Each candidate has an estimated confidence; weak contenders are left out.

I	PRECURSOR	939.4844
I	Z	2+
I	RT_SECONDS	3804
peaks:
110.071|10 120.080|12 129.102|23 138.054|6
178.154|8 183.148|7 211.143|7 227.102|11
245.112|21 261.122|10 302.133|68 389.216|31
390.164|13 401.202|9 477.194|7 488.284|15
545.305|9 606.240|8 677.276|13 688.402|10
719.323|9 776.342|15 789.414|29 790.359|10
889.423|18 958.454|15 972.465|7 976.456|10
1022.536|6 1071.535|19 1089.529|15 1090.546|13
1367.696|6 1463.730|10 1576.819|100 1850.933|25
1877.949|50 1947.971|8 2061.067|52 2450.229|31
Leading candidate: LPSYEEAVSLPYKVPEG
How sure: near certain
Modified residues: none; Theoretical neutral mass: 1876.9458 Da; Bonds covered: 8 of 16; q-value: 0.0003; Protein match: Lysosomal-associated transmembrane protein 5 (LAPTM5, Q2KJA5); Location: 238-254
Peak identities: 183.148 [a(2)] | 211.143 [b(2)] | 227.102 [int PE] | 261.122 [int PY] | 302.133 [y(3)] | 389.216 [int PYK] | 401.202 [y(4)] | 477.194 [int PSYE] | 488.284 [int PYKV] | 606.240 [int PSYEE] | 677.276 [int PSYEEA] | 719.323 [b(6)] | 789.414 [y(7)] | 790.359 [b(7)] | 889.423 [b(8)] | 958.454 [b(9)-H2O] | 976.456 [b(9)] | 1071.535 [b(10)-H2O] | 1089.529 [b(10)] | 1576.819 [b(14)] | 1877.949 [precursor]

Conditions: The sample material stems from Bos taurus. Protease treatment was omitted before the peptides were measured.